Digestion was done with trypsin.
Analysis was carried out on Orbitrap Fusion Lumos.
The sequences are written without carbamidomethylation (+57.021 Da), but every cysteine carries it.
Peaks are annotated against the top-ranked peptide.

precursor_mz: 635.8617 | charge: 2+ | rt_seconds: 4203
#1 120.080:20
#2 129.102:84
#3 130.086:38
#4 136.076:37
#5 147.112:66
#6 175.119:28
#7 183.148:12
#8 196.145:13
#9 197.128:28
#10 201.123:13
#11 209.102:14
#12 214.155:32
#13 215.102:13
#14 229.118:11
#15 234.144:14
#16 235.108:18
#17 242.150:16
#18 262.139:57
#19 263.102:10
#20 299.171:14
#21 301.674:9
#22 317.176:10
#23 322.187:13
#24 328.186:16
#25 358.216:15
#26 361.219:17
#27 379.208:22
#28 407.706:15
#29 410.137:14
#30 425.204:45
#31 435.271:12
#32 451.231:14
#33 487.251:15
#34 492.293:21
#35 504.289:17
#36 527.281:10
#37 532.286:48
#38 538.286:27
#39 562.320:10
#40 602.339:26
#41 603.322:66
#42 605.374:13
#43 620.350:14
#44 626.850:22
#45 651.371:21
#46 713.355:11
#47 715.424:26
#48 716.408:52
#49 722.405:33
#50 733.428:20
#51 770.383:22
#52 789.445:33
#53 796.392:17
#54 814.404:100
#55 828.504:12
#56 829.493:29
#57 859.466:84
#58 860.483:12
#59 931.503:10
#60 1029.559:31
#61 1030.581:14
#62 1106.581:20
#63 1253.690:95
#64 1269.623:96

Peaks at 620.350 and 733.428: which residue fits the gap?
The distance between the peaks is 113.078, which fits the residue mass of leucine or isoleucine (L/I), 113.084.

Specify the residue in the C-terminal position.
The residue is lysine (K).

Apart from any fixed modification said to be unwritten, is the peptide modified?
Negative.

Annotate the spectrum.
147.11 [y1]; 262.14 [y2]; 425.20 [y3]; 538.29 [y4]; 651.37 [y5]; 722.41 [y6]; 859.47 [y7]; 242.15 [b2]; 299.17 [b3]; 620.35 [b6]; 733.43 [b7]; 129.10 [y1-H2O]; 130.09 [y1-NH3]; 532.29 [b5-NH3]; 602.34 [b6-H2O]; 603.32 [b6-NH3]; 301.67 [b6-H2O^2]; 715.42 [b7-H2O]; 716.41 [b7-NH3]; 358.22 [b7-H2O^2]; 828.50 [b8-H2O]; 829.49 [b8-NH3]; 214.16 [a2]; 626.85 [parent-H2O^2]; 209.10 [int(HA)]; 322.19 [int(LHA)]; 379.21 [int(GLHA)]; 435.27 [int(LHAI)]; 136.08 [Imm-Y]

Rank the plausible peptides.
QLGLHAIIYDK
Confidence in the match: 0.99

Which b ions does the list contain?
b2, b3, b6 and b7.

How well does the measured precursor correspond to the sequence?
Using the theoretical m/z of 635.8613, one obtains an error of +0.6 ppm.

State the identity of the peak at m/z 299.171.
The annotation at m/z 299.171 is b3, which stands for the first 3 residues (QLG), charge 1+.